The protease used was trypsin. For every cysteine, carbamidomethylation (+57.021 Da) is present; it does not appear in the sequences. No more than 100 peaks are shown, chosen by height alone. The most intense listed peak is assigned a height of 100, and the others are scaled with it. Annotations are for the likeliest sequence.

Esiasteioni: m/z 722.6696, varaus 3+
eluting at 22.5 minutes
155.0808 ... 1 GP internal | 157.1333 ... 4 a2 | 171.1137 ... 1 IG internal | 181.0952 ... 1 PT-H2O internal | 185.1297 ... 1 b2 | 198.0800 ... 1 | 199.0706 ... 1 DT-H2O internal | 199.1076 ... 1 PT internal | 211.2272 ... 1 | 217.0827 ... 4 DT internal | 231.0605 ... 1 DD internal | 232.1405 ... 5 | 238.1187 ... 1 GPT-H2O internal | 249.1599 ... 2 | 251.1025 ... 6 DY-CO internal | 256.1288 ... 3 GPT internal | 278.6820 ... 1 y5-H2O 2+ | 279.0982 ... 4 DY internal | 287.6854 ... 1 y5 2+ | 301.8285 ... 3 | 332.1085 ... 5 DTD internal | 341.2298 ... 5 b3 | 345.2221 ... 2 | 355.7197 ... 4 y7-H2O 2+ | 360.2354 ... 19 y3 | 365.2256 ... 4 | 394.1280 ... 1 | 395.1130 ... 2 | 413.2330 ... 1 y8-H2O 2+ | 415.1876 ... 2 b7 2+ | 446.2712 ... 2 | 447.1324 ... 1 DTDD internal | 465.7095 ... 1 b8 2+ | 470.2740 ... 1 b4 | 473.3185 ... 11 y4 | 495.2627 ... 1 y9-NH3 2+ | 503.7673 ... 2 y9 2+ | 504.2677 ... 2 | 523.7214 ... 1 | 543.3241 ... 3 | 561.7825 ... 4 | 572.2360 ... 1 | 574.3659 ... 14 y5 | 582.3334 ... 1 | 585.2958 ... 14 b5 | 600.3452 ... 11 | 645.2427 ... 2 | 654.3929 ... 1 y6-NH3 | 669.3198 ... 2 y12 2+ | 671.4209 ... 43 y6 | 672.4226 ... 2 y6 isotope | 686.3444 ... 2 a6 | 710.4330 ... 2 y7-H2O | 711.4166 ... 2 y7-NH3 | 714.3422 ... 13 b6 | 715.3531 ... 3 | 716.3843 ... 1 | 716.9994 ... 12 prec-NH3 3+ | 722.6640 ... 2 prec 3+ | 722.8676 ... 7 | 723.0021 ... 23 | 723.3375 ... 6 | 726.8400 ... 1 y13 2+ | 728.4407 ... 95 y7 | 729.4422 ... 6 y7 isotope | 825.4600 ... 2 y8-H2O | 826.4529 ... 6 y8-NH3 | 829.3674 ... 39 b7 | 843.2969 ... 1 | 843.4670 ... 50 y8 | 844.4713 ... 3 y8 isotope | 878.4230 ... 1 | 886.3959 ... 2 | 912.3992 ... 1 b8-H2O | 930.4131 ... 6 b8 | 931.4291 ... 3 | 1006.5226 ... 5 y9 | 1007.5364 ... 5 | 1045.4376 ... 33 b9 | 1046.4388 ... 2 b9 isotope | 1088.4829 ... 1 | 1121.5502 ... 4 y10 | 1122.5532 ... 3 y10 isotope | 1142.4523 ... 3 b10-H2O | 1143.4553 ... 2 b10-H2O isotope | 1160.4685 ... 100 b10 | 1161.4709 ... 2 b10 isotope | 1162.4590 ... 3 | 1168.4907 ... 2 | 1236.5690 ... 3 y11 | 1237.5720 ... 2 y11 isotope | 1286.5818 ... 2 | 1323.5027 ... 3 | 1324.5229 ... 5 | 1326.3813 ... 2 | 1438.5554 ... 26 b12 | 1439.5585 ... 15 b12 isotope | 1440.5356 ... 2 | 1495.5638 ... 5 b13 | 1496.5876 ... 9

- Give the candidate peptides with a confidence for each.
  ALREDEDTDDYDGPTIGRK
Estimated confidence: 99%

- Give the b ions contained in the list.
  b2, b3, b4, b5, b6, b7, b8, b9, b10, b12 and b13.

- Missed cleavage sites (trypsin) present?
  Total missed: 2 (after R3 and R18).